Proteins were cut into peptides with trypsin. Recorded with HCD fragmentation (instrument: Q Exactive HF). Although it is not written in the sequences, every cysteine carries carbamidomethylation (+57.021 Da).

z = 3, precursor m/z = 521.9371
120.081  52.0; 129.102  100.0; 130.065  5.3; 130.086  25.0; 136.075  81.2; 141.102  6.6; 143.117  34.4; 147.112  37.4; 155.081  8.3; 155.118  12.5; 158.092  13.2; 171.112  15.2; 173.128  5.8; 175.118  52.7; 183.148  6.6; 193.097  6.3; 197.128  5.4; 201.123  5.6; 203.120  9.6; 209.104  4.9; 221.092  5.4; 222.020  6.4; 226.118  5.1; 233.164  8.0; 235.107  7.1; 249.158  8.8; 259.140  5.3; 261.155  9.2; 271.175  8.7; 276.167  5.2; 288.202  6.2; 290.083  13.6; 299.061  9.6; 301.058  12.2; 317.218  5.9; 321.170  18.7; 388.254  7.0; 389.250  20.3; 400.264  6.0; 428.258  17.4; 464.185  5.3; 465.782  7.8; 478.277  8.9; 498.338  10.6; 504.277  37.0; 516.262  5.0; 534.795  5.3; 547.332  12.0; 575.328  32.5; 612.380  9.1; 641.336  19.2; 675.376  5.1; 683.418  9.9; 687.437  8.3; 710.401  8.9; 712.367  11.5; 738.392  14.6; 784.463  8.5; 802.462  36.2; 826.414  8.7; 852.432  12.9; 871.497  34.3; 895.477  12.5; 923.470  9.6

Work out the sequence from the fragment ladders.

The precursor has m/z 521.9371 and charge 3+, which gives a neutral mass of 1562.789 Da.

Series: y; read from: C-terminus; start: water plus a proton (19.018):
y1 175.118: +156.100 = R
y2 276.167: +101.049 = T
y3 389.250: +113.083 = L/I
y4 504.277: +115.027 = D
y5 641.336: +137.059 = H
y6 712.367: +71.031 = A
y7 826.414: +114.047 = N
What is left from the last y ion to MH+: 737.38 = a gap, not read here

b ladder, read from the N-terminal end, beginning with a proton (1.007):
b 428.258: +427.251 = a gap, not read here
b 575.328: +147.070 = F
b 738.392: +163.064 = Y
b 852.432: +114.040 = N
b 923.470: +71.038 = A

What the steps support is <gap 427.251>FYNAHDLTR; they leave the rest open. Read L as L or I.

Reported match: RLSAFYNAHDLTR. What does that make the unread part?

Gap 427.251 -> RLSA (427.254)
Calculated mass 1562.795 Da; observed 1562.789 Da.

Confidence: confident
Annotated peaks: 175.118 = y1, 276.167 = y2, 389.250 = y3, 504.277 = y4, 641.336 = y5, 321.170 = y5²⁺, 712.367 = y6, 826.414 = y7, 428.258 = b4, 575.328 = b5, 738.392 = b6, 852.432 = b7, 923.470 = b8, 158.092 = y1-NH3, 259.140 = y2-NH3, 400.264 = a4, 547.332 = a5, 895.477 = a8, 516.262 = p-NH3³⁺, 173.128 = int(LS-CO), 201.123 = int(LS), 209.104 = int(AH), 120.081 = immonium F, 136.075 = immonium Y
Likely interfering peptide: AVSTANPLLR (2+), giving 171.112 = b2, 288.202 = y2, 498.338 = y4, 612.380 = y5, 683.418 = y6, 784.463 = y7, 871.497 = y8